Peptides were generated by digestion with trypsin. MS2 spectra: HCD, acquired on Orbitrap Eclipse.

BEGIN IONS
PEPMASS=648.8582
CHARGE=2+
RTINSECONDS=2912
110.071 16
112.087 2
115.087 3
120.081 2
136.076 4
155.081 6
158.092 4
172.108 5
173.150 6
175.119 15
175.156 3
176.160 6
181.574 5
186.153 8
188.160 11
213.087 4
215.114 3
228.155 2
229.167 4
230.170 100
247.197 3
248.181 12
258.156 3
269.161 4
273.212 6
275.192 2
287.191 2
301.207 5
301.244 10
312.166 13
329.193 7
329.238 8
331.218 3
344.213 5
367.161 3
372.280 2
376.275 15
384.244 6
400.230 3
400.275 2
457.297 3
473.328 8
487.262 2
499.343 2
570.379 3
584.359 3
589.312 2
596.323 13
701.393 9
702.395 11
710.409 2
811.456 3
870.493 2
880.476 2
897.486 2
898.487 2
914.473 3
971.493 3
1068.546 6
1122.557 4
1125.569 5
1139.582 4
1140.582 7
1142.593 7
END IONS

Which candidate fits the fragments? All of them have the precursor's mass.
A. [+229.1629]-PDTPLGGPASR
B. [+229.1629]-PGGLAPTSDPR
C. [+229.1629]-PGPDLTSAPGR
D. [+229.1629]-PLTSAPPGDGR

The answer is C. Matched b and y ions stand at 3 for A, 2 for B, 8 for C and 1 for D.

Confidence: 99%
Annotated peaks: imm(R-NH3) at 112.09, y(1)-NH3 at 158.09, y(1) at 175.12, y(2)-NH3 at 215.11, intact tag at 230.17, y(3)-NH3 at 312.17, y(3) at 329.19, b(2) at 384.24, y(4) at 400.23, y(5) at 487.26, b(4) at 596.32, y(7) at 701.39, b(7) at 897.49